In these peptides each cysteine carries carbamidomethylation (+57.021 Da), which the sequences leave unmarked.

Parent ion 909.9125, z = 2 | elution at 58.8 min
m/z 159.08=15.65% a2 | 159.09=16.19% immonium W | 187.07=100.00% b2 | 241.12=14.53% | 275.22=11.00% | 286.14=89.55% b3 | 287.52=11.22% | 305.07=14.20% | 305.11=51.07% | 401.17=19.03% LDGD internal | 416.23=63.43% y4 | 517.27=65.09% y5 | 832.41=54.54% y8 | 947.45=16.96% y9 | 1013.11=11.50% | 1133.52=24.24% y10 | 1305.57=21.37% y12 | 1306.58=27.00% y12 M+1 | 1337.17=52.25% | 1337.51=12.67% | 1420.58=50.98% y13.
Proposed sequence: DAVLDGDWDSLDTPSGR
ID confidence: very strong, 99%
Mods: none; Molecular formula: C76H115N21O31; Calculated monoisotopic mass: 1817.8068 Da; Error: +2.0 ppm; Matched intensity: 76%; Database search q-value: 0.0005; Protein: DNA-directed RNA polymerase subunit (SMACR_02360, A0A8S8ZYT4); Position in protein: 1656-1672; Protein's organism: Sordaria macrospora; Measured neutral mass: 1817.810 Da

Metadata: The origin of the sample is Sordaria macrospora. Conditions of this sample: genotype: wild type; medium: SWG medium. Proteins were digested with trypsin. MS2 spectra: HCD, acquired on Q Exactive HF.